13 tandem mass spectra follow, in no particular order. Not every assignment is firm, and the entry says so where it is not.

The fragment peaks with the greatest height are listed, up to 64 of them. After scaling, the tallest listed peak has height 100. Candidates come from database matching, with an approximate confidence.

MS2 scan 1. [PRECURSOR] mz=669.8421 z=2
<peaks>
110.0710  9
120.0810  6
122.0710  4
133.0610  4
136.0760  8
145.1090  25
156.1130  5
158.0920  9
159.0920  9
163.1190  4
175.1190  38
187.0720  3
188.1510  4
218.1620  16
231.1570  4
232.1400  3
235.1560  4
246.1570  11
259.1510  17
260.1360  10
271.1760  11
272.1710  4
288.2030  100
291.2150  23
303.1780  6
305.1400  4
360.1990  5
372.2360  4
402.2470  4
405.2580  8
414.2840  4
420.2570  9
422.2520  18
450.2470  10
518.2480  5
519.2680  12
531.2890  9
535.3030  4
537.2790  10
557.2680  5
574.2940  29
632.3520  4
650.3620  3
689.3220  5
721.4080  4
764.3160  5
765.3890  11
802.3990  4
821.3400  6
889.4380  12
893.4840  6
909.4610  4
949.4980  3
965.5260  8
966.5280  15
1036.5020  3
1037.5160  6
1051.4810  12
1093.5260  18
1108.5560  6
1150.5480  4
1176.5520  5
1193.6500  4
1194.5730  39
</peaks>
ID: (+144.10)-TGFSLDNGDLR
Conf.: 0.99
Peak labels: 288.20: y2, 175.12: y1, 574.29: y5, 145.11: whole tag, 422.25: a3, 1093.53: y10, 218.16: a1, 889.44: y8, 519.27: b4-H2O, 1051.48: b9, 271.18: y2-NH3, 765.39: b6, 246.16: b1, 450.25: b3, 537.28: b4, 158.09: y1-NH3, 120.08: immonium F, 303.18: b2, 557.27: y5-NH3, 689.32: y6, 632.35: b5-H2O, 802.40: y7, 1036.50: y9, 650.36: b5

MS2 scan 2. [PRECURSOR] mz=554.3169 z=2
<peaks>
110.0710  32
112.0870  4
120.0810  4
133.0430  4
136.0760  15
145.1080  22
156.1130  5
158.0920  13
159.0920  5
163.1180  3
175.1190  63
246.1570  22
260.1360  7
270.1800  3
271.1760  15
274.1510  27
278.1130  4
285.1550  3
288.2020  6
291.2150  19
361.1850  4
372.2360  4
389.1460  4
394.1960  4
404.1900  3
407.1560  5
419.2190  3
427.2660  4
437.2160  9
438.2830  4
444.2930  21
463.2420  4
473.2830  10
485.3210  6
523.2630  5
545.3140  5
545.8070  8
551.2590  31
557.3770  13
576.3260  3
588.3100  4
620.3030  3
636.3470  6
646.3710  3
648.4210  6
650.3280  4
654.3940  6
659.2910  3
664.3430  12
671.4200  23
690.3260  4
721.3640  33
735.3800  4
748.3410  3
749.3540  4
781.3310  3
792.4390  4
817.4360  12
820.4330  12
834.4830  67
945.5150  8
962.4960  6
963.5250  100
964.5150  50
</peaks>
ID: (+144.10)-EYNIGVLR
Conf.: 0.99
Peak labels: 834.48: y7, 175.12: y1, 721.36: b5, 551.26: b3, 274.15: b1, 671.42: y6, 246.16: a1, 145.11: whole tag, 444.29: y4, 136.08: immonium Y, 271.18: y2-NH3, 158.09: y1-NH3, 557.38: y5, 664.34: b4, 820.43: b6, 437.22: b2, 545.81: parent-NH3²⁺, 288.20: y2, 636.35: a4, 654.39: y6-NH3, 545.31: parent-H2O²⁺, 523.26: a3, 278.11: YN internal, 112.09: immonium R-NH3, 427.27: y4-NH3, 792.44: a6, 270.18: IGV internal, 285.16: NIG internal

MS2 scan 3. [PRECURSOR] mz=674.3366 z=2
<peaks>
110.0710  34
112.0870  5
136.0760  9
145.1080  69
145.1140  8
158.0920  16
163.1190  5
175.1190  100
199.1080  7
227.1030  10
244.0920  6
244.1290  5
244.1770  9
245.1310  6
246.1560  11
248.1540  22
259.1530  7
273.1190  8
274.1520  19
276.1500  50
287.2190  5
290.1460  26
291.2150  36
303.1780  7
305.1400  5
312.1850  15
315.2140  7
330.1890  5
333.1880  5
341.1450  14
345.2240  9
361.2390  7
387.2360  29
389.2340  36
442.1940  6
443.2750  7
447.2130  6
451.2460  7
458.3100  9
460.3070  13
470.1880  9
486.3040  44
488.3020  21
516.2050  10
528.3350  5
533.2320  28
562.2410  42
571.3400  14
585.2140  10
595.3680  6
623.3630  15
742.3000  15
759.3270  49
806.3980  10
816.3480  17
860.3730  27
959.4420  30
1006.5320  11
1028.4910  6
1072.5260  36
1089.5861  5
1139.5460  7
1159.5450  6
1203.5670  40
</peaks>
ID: (+144.10)-MLVTPENEDR
Conf.: 0.99
Peak labels: 175.12: y1, 145.11: whole tag, 276.15: b1, 759.33: y6, 1072.53: y9, 389.23: b2, 959.44: y8, 533.23: y4, 860.37: y7, 290.15: y2, 248.15: a1, 488.30: b3, 158.09: y1-NH3, 742.30: y6-NH3, 571.34: b4-H2O, 341.15: PEN internal, 460.31: a3, 227.10: PE internal, 585.21: PENED internal, 516.21: y4-NH3, 470.19: PENE internal, 273.12: y2-NH3, 199.11: TP internal, 361.24: a2, 442.19: TPEN internal, 244.09: EN internal, 112.09: immonium R-NH3

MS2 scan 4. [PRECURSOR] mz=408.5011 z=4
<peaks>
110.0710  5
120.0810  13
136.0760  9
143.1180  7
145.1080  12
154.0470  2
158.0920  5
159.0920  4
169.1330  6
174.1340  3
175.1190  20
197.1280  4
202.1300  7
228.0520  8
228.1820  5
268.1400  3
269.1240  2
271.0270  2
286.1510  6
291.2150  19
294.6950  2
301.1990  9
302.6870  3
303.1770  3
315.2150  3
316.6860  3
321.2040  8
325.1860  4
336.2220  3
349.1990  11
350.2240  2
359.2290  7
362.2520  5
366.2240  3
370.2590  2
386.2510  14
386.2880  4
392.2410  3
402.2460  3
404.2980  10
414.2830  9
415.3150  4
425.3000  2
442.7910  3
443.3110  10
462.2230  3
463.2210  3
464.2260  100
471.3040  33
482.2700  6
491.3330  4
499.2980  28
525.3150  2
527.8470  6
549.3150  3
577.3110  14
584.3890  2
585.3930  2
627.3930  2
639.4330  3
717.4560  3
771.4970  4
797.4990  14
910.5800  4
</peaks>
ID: (+144.10)-GFDILGIK(+144.10)PVQR
Conf.: 0.99
Peak labels: 464.23: b3, 471.30: y7²⁺, 499.30: y4, 175.12: y1, 386.25: y5²⁺, 577.31: b4, 120.08: immonium F, 145.11: whole tag, 349.20: b2, 443.31: GIK(+144.10) internal, 321.20: a2, 202.13: b1, 482.27: y4-NH3, 286.15: y2-NH3, 527.85: y8²⁺, 169.13: PV-CO internal, 158.09: y1-NH3, 197.13: PV internal, 771.50: y5, 386.29: IK(+144.10) internal, 325.19: PVQ internal, 549.32: a4, 442.79: y6²⁺, 402.25: y3, 303.18: y2, 174.13: a1, 584.39: y9²⁺, 370.26: K(+144.10)P internal

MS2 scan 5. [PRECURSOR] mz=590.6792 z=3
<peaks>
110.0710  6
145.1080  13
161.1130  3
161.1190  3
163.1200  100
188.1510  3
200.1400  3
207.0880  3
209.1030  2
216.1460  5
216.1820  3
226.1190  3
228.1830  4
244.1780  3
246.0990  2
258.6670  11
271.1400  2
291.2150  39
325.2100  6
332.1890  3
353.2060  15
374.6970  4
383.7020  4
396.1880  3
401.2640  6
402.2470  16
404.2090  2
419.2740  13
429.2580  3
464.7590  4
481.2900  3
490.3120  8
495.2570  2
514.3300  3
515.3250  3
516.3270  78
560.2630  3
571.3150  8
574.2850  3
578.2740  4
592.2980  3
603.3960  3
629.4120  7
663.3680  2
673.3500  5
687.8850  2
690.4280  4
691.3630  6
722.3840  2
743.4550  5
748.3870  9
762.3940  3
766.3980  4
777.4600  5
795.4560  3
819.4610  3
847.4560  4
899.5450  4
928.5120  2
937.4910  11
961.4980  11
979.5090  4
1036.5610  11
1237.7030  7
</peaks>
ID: (+144.10)-VTVGFEHLNQPIK(+144.10)
Conf.: 0.50
Peak labels: 291.22: y1, 145.11: whole tag, 571.32: b9²⁺, 629.41: y4, 110.07: immonium H, 743.46: y5, 244.18: b1, 216.18: a1

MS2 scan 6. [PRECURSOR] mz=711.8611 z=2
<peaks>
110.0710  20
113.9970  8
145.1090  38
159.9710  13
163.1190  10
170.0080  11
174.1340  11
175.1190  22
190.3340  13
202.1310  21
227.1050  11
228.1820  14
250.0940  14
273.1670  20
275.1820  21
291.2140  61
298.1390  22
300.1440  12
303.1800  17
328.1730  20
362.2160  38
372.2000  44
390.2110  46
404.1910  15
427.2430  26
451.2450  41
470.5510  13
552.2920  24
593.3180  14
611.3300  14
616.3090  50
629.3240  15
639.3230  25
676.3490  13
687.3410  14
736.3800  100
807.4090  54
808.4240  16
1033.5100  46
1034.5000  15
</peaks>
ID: (+144.10)-GTSPEAPSTC(+57.02)K(+144.10)
Conf.: 0.99
Peak labels: 736.38: y5, 291.21: y1, 807.41: y6, 616.31: b5, 1033.51: y8, 390.21: b3, 372.20: b3-H2O, 451.25: y2, 362.22: a3, 145.11: whole tag, 639.32: y4, 552.29: y3, 298.14: PEA internal, 275.18: a2, 202.13: b1, 303.18: b2, 687.34: b6, 174.13: a1

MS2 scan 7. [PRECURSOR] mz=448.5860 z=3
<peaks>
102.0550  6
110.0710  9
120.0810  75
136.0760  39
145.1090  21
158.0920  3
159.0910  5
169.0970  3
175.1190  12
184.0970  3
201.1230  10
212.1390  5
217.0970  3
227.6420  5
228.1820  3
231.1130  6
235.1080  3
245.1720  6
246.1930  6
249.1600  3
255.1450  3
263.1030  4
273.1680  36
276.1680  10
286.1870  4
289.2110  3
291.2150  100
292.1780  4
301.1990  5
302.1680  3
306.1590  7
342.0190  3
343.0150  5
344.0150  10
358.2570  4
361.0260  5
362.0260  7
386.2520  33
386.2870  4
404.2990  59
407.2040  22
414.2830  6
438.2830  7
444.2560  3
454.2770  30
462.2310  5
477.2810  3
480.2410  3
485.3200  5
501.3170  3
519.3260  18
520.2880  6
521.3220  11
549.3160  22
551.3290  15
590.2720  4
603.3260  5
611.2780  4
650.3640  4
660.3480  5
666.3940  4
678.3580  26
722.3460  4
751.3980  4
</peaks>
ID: (+144.10)-QLYEFDIK(+144.10)
Conf.: 0.99
Peak labels: 291.22: y1, 120.08: immonium F, 404.30: y2, 136.08: immonium Y, 273.17: b1, 386.25: b2, 678.36: b4, 549.32: b3, 145.11: whole tag, 519.33: y3, 521.32: a3, 102.06: immonium E, 245.17: a1, 660.35: b4-H2O, 263.10: FD internal, 650.36: a4, 358.26: a2, 386.29: y2-H2O, 666.39: y4, 501.32: y3-H2O, 235.11: FD-CO internal

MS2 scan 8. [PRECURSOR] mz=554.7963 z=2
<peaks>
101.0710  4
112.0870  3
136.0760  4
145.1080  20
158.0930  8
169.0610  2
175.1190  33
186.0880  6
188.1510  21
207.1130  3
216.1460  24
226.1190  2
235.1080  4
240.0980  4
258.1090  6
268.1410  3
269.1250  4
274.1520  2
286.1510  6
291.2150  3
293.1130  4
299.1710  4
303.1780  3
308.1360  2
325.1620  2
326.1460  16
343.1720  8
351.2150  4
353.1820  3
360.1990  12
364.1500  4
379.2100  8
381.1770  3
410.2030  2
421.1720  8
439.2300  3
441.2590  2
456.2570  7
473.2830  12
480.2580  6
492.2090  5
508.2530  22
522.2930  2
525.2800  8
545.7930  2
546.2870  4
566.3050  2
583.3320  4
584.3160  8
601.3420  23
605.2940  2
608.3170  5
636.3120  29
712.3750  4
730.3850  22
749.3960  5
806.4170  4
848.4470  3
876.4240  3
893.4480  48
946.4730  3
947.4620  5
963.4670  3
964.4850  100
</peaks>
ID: (+144.10)-AYEQLGQR
Conf.: 0.99
Peak labels: 893.45: y7, 175.12: y1, 636.31: b4, 216.15: b1, 601.34: y5, 508.25: b3, 730.39: y6, 188.15: a1, 145.11: whole tag, 360.20: y3, 473.28: y4, 379.21: b2, 421.17: YEQ internal, 158.09: y1-NH3, 584.32: y5-NH3, 343.17: y3-NH3, 456.26: y4-NH3, 186.09: GQ internal, 258.11: EQ internal, 286.15: y2-NH3, 480.26: a3, 749.40: b5, 608.32: a4, 299.17: QLG internal, 806.42: b6, 136.08: immonium Y, 101.07: immonium Q, 293.11: YE internal, 712.38: y6-H2O, 240.10: EQ-H2O internal, 351.22: a2, 546.29: parent-NH3²⁺, 303.18: y2, 112.09: immonium R-NH3, 876.42: y7-NH3, 545.79: parent-H2O²⁺

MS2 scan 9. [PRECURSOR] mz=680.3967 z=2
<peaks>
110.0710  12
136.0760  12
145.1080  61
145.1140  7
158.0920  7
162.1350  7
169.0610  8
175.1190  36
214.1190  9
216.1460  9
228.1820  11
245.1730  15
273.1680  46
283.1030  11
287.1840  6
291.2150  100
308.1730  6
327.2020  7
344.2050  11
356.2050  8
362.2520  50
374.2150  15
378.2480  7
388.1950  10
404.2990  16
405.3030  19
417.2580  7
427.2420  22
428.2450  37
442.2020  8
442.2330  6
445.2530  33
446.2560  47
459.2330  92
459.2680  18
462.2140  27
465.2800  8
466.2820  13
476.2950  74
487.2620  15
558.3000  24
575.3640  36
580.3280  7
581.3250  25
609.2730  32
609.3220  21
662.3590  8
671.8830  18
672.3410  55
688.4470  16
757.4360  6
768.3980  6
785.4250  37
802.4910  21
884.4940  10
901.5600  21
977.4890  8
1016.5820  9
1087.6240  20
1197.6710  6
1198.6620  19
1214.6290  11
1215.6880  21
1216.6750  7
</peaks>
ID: (+144.10)-QADVNLVNAK(+144.10)
Conf.: 0.99
Peak labels: 291.22: y1, 459.23: b3, 476.30: y3, 145.11: whole tag, 672.34: b5, 362.25: y2, 273.17: b1, 785.43: b6, 575.36: y4, 558.30: b4, 901.56: y7, 802.49: y6, 1087.62: y9, 459.27: y3-NH3, 671.88: parent-NH3²⁺, 688.45: y5, 245.17: a1, 344.21: b2, 884.49: b7, 214.12: VN internal, 1016.58: y8, 442.20: b3-NH3, 327.20: VNL internal, 757.44: a6, 442.23: DVNL internal, 768.40: b6-NH3

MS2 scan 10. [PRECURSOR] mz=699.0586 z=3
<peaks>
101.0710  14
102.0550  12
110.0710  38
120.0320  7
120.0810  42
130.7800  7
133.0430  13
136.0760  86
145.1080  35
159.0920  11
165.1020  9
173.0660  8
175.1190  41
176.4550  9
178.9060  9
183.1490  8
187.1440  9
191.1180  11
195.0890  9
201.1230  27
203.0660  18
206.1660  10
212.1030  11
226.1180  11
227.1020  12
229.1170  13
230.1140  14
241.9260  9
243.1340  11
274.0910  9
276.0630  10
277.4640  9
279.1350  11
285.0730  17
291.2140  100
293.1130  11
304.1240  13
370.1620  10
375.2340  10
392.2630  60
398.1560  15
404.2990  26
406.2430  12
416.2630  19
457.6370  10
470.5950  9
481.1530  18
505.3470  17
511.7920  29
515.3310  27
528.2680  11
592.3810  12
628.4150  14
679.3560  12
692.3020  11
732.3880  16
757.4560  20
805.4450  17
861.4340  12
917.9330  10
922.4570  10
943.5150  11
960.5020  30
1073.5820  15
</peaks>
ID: (+144.10)-TVAVLEHQLVEVEETVR
Conf.: 0.90
Peak labels: 175.12: y1, 110.07: immonium H, 145.11: whole tag, 960.50: y8, 511.79: b8²⁺, 515.33: b4, 757.46: b6, 416.26: b3, 732.39: y6, 1073.58: y9, 101.07: immonium Q, 628.42: b5, 102.06: immonium E, 861.43: y7, 375.23: y3

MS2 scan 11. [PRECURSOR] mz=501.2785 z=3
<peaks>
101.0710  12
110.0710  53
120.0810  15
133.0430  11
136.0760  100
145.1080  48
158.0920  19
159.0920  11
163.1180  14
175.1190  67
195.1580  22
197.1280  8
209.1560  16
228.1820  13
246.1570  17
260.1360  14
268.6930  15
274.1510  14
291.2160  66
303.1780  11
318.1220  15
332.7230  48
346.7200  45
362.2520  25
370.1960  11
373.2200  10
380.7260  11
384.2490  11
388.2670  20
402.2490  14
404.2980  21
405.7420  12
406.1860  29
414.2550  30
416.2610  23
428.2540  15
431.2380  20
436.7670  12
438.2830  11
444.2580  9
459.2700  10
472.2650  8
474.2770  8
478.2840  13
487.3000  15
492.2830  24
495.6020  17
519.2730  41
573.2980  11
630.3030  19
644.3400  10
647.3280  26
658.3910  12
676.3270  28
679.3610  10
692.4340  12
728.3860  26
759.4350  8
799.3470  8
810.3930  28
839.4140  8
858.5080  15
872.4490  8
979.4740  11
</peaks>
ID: (+144.10)-K(+144.10)FQYQLAC(+57.02)R
Conf.: 0.99
Peak labels: 136.08: immonium Y, 175.12: y1, 145.11: whole tag, 346.72: b3²⁺, 519.27: y4, 406.19: y3, 810.39: y6, 647.33: y5, 492.28: b5²⁺, 158.09: y1-NH3, 630.30: y5-NH3, 495.60: parent-NH3³⁺, 209.16: b1²⁺, 120.08: immonium F, 428.25: b4²⁺, 318.12: y2-NH3, 260.14: y4²⁺, 692.43: b3, 101.07: immonium Q, 133.04: immonium C(cam)

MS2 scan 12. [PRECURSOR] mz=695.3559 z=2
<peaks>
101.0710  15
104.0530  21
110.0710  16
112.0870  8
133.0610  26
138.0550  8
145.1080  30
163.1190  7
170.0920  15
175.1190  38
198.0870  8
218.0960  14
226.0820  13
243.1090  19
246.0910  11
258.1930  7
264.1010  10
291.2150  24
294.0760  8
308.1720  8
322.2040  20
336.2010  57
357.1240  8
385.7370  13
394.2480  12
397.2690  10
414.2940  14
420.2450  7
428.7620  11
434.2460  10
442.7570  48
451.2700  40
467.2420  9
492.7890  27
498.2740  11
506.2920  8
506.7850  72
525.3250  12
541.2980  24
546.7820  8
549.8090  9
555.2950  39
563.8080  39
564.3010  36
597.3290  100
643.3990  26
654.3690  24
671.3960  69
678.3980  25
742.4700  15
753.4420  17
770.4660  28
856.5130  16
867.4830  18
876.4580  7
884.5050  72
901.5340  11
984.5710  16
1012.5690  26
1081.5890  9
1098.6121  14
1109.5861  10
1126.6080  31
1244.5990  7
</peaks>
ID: (+144.10)-LRQEVNQNMN
Conf.: 0.99
Peak labels: 884.51: b6, 506.79: b7²⁺, 671.40: b4, 442.76: b6²⁺, 563.81: b8²⁺, 555.30: b8-NH3²⁺, 1126.61: b8, 145.11: whole tag, 770.47: b5, 643.40: a4, 1012.57: b7, 133.06: y1, 654.37: b4-NH3, 104.05: immonium M, 243.11: NQ internal, 867.48: b6-NH3, 753.44: b5-NH3, 856.51: a6, 984.57: a7, 101.07: immonium Q, 742.47: a5, 414.29: b2, 1098.61: a8, 385.74: b5²⁺, 525.33: b3-NH3, 498.27: b7-NH3²⁺, 246.09: y2-H2O, 264.10: y2, 434.25: b6-NH3²⁺, 1109.59: b8-NH3, 397.27: b2-NH3, 112.09: immonium R-NH3, 258.19: b1

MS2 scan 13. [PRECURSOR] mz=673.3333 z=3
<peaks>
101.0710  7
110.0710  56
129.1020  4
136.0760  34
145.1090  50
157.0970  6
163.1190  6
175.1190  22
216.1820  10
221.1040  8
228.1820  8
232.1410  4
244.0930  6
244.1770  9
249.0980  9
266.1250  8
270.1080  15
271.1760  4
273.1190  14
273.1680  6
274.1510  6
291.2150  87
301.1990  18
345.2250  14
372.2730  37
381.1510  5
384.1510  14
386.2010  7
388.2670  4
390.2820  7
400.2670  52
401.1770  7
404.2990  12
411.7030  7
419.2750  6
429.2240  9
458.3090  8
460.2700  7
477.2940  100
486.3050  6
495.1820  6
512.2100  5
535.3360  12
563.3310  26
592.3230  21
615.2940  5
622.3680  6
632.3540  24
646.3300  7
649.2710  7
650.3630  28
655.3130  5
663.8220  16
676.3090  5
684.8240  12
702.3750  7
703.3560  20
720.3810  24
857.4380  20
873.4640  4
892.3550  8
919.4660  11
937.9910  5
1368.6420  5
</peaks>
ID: (+144.10)-VGVYSPGDNQHQDWK(+144.10)
Conf.: 0.99
Peak labels: 477.29: y2, 291.22: y1, 110.07: immonium H, 400.27: b3, 145.11: whole tag, 372.27: a3, 136.08: immonium Y, 650.36: b5, 563.33: b4, 720.38: y4, 632.35: b5-H2O, 592.32: y3, 857.44: y5, 703.36: y4-NH3, 301.20: b2, 270.11: PGD internal, 384.15: PGDN internal, 535.34: a4, 684.82: y10²⁺, 919.47: b8, 216.18: a1, 244.18: b1, 429.22: y5²⁺, 266.13: QH internal, 460.27: y2-NH3, 649.27: PGDNQH internal, 702.38: y4-H2O, 101.07: immonium Q, 622.37: a5, 157.10: GV internal, 244.09: QD internal, 512.21: PGDNQ internal, 381.15: HQD internal, 676.31: y10-NH3²⁺, 1368.64: y10, 129.10: GV-CO internal

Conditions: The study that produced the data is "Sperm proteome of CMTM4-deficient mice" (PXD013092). Taxonomy: Mus musculus. The proteins had been digested by trypsin. Measurements were performed with Q Exactive as the instrument.